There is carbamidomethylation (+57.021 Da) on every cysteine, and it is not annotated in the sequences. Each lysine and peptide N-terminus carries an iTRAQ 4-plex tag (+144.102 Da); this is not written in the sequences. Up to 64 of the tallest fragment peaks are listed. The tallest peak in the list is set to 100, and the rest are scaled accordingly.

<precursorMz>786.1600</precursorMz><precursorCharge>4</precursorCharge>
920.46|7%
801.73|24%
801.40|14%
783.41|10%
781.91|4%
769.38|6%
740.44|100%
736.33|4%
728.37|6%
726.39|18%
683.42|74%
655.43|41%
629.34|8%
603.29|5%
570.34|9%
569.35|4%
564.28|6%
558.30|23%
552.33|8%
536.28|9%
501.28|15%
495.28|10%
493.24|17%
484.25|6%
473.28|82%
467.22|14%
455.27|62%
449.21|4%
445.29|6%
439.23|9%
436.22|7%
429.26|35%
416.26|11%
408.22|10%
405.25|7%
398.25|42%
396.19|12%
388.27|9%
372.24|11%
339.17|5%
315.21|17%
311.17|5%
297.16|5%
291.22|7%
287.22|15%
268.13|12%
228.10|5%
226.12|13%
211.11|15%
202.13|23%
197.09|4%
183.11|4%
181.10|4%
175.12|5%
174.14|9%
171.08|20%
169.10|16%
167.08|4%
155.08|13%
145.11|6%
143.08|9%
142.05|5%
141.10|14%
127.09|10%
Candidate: GLTGPIGPPGPAGAP[Oxidation]GDKGESGPSGPAGPTGAR
How sure: 15%
Close rivals: GLTGPIGPP[Oxidation]GPAGAPGDKGESGPSGPAGPTGAR (15%)
Too few site-determining ions to place the modification firmly.
Precursor neutral mass: 3140.611 Da
Annotated peaks, taking the likeliest candidate: 740.44 -> b_7 | 473.28 -> b_4 | 683.42 -> b_6 | 455.27 -> b_4-H2O | 398.25 -> b_3-H2O | 655.43 -> a_6 | 801.73 -> y_26(3+)+i | 558.30 -> y_6 | 202.13 -> b_1 | 171.08 -> internal P[Oxidation]G | 726.39 -> y_8 | 315.21 -> b_2 | 169.10 -> internal PA | 501.28 -> y_5 | 287.22 -> a_2 | 467.22 -> internal PAGAP[Oxidation]G | 141.10 -> internal PA-CO | 801.40 -> y_26(3+) | 226.12 -> internal GPA | 155.08 -> internal GP | 416.26 -> b_3 | 783.41 -> y_9 | 127.09 -> internal GP-CO | 570.34 -> b_5 | 143.08 -> internal P[Oxidation]G-CO | 174.14 -> a_1 | 388.27 -> a_3 | 629.34 -> y_7 | 552.33 -> b_5-H2O | 484.25 -> y_11(2+) | 445.29 -> a_4 | 145.11 -> cleaved tag | 175.12 -> y_1 | 339.17 -> internal PSGP | 297.16 -> internal PAGA | 781.91 -> prec-NH3(4+)

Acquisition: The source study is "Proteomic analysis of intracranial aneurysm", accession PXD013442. The specimen is from Homo sapiens. Conditions of this sample: material: brain vessel tissue; groups in itraq mix: control and three intracranial aneurysm subgroups (pooled). The proteins had been digested by trypsin. Spectra were recorded on LTQ Orbitrap using HCD fragmentation.